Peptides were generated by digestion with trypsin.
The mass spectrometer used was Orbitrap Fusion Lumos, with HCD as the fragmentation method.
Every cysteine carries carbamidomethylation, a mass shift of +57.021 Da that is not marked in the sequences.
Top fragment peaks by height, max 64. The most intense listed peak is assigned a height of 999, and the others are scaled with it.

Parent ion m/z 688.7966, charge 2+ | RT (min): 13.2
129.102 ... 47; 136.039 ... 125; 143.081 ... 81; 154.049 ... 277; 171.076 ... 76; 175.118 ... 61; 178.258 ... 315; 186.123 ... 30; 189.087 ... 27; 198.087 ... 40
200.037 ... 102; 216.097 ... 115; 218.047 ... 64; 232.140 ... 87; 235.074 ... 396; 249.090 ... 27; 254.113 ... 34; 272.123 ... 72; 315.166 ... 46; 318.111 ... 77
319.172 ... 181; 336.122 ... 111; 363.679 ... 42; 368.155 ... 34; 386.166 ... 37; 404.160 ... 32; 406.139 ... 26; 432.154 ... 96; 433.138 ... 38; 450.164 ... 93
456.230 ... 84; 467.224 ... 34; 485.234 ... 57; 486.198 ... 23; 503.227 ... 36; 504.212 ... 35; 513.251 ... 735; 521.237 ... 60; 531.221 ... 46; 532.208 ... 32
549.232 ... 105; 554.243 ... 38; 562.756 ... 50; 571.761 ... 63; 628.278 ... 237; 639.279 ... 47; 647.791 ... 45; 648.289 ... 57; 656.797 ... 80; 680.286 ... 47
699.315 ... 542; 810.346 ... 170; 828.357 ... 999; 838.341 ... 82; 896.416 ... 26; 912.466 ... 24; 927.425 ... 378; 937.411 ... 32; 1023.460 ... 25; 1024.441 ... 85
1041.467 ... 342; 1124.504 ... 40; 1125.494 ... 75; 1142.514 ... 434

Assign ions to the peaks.
171.076 b2-CH4SO, 175.118 y1, 198.087 internal-TN-H2O, 216.097 internal-TN, 232.140 y2, 235.074 b2, 249.090 internal-M[+15.9949]T, 272.123 b3-CH4SO, 315.166 internal-TNV, 318.111 b3-H2O, 319.172 y3, 336.122 b3, 386.166 b4-CH4SO, 432.154 b4-H2O, 433.138 b4-NH3, 450.164 b4, 456.230 y4, 485.234 b5-CH4SO, 513.251 y5, 521.237 y10^2, 531.221 b5-H2O, 532.208 b5-NH3, 549.232 b5, 562.756 y11-H2O^2, 571.761 y11^2, 628.278 y6, 656.797 parent-CH4SO^2, 680.286 parent-NH3^2, 699.315 y7, 810.346 y8-H2O, 828.357 y8, 927.425 y9, 1023.460 y10-H2O, 1024.441 y10-NH3, 1041.467 y10, 1124.504 y11-H2O, 1125.494 y11-NH3, 1142.514 y11

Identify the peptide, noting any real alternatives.
SM[+15.9949]TNVEADGHSGR (almost certain, 99%)

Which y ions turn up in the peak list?
y1, y2, y3, y4, y5, y6, y7, y8, y9, y10 and y11.

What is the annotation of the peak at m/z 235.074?
The identity of the m/z 235.074 peak is b2: the first 2 residues (SM), charge 1+.

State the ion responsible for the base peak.
m/z 828.357 is identified as y8, representing the last 8 residues (EADGHSGR), charge 1+.